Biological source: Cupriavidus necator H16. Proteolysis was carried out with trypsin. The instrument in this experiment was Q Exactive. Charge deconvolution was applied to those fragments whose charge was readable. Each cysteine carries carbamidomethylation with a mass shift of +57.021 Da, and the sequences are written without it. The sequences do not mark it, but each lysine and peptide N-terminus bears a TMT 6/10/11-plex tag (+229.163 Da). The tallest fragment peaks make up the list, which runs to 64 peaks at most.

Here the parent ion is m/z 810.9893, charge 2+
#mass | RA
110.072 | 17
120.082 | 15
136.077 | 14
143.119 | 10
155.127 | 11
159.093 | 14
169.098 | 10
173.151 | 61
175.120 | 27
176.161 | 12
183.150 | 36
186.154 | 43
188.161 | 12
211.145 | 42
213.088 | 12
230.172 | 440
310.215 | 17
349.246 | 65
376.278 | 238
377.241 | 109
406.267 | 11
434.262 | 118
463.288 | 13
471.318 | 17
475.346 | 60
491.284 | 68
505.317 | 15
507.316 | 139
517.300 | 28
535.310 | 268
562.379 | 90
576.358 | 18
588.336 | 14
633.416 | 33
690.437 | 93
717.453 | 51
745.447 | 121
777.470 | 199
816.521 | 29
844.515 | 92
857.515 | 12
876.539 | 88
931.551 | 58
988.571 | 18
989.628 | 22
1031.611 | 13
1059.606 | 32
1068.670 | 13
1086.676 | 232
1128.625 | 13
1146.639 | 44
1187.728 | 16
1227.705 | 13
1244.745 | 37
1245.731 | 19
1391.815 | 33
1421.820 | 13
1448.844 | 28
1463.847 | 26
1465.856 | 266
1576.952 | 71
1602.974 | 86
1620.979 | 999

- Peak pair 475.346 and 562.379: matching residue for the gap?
  The two peaks differ by 87.033; this matches serine (S), residue mass 87.032.

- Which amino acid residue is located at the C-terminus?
  Lysine (K)

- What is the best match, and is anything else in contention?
  FGTPLVSGASVK
Probability: 99%

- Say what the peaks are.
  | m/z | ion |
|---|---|
| 120.082 | immonium F |
| 183.150 | int. PL-CO |
| 211.145 | int. PL |
| 230.172 | cleaved tag |
| 310.215 | int. PLV |
| 349.246 | a1 |
| 376.278 | y1 |
| 377.241 | b1 |
| 406.267 | a2 |
| 434.262 | b2 |
| 475.346 | y2 |
| 507.316 | a3 |
| 517.300 | b3-H2O |
| 535.310 | b3 |
| 562.379 | y3 |
| 633.416 | y4 |
| 690.437 | y5 |
| 717.453 | a5 |
| 745.447 | b5 |
| 777.470 | y6 |
| 816.521 | a6 |
| 844.515 | b6 |
| 876.539 | y7 |
| 931.551 | b7 |
| 988.571 | b8 |
| 989.628 | y8 |
| 1031.611 | a9 |
| 1059.606 | b9 |
| 1068.670 | y9-H2O |
| 1086.676 | y9 |
| 1128.625 | b10-H2O |
| 1146.639 | b10 |
| 1187.728 | y10 |
| 1227.705 | b11-H2O |
| 1244.745 | y11 |
| 1620.979 | precursor |